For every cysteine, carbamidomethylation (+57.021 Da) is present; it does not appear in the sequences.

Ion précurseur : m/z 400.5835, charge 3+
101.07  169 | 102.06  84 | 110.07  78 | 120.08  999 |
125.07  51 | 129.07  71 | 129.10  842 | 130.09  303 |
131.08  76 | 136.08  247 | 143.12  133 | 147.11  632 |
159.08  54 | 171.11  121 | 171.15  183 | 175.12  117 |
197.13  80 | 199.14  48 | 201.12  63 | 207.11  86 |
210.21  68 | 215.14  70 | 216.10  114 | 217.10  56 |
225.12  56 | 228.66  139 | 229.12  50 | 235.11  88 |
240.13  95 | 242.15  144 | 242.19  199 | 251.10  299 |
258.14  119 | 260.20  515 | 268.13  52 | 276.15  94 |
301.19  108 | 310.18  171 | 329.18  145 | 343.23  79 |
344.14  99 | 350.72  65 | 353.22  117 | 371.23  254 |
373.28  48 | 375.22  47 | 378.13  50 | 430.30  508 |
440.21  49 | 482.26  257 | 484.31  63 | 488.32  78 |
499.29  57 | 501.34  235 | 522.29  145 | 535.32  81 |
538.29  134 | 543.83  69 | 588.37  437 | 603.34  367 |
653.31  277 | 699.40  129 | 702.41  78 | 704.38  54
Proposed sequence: LKELQSAGIIK
Confidence: 0.99
Lower-ranked matches: none close
PTMs: none | Elemental formula: C54H98N14O16 | Calculated monoisotopic mass: 1198.7285 Da | Mass error: +0.1 ppm | Share of listed intensity explained: 48% | Bond coverage: 10 of 10 | Protein match: Uncharacterized protein LOC116306425 isoform X1 (LOC116306425, A0A6P8IYU9) | Position in protein: 758-768 | Precursor neutral mass: 1198.729 Da
Marked peaks:
129.10: y1-H2O+
147.11: y1+
260.20: y2+
430.30: y4+
588.37: y6+
130.09: y1-NH3+
371.23: b3+
501.34: y5+
242.19: b2+
101.07: Imm-Q
329.18: LQS internal
242.15: AGI internal
699.40: b6+
353.22: b3-H2O+
216.10: SAG internal
102.06: Imm-E
535.32: y10-NH3++
343.23: a3+
543.83: y10++
484.31: b4+
499.29: KELQ internal
373.28: y3+

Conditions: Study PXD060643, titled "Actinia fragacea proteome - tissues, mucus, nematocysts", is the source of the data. The sample comes from Actinia fragacea. Sample conditions: extract: SDT buffer protein extract, trypsin digest. Enzyme: trypsin. Mass spectrometer: Q Exactive HF.